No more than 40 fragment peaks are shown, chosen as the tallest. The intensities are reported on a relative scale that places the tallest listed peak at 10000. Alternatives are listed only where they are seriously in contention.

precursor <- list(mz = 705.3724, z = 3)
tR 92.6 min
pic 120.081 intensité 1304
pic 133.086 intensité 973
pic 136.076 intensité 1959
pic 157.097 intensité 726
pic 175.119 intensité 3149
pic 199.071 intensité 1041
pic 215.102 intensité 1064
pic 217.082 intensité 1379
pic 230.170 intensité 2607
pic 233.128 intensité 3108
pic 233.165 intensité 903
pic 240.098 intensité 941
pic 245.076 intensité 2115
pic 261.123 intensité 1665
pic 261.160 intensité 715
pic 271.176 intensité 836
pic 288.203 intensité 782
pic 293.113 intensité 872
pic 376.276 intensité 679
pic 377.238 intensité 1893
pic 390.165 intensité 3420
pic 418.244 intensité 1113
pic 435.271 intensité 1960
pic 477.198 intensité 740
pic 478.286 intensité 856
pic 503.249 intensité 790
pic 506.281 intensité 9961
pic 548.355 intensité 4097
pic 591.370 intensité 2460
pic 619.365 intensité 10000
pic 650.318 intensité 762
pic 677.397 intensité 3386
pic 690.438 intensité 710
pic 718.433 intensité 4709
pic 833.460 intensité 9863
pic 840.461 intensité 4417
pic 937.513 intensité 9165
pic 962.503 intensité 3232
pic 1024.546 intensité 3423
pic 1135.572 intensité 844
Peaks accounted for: immonium F (120.08), immonium Y (136.08), y1 (175.12), int VD (215.10), int DE-CO (217.08), tag ion (230.17), int PY-CO (233.13), int IF-CO (233.17), int DE (245.08), int PY (261.12), int IF (261.16), y2-NH3 (271.18), y2 (288.20), int YE (293.11), b1 (377.24), int PYE (390.17), y3-NH3 (418.24), y3 (435.27), int SPYE (477.20), a2 (478.29), int PYEI (503.25), b2 (506.28), y4 (548.36), a3 (591.37), b3 (619.37), int PYEIF (650.32), y5 (677.40), a4 (690.44), b4 (718.43), b5 (833.46), y6 (840.46), y7 (937.51), b6 (962.50), y8 (1024.55), y9-NH3 (1135.57)
Matches:
* [+229.1629]-FEIVDEQSPYEIFIR 0.99
Chemical formula: C96[13C]4H149N20[15N]O29; Calculated monoisotopic mass: 2113.0935 Da; Explained intensity: 96%; Cleavages seen: 14 of 14; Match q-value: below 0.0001

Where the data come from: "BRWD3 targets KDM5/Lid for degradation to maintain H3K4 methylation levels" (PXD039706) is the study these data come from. Species: Drosophila melanogaster. Conditions of this sample: material: embryos; time: 18-24 h after egg laying; extract: anti-HA immunoprecipitation; mixed conditions: BRWD3-HA IP and Oregon-R control IP, 3 replicates each. The protease here was trypsin. Tandem mass spectra were obtained on Orbitrap Fusion by means of HCD fragmentation.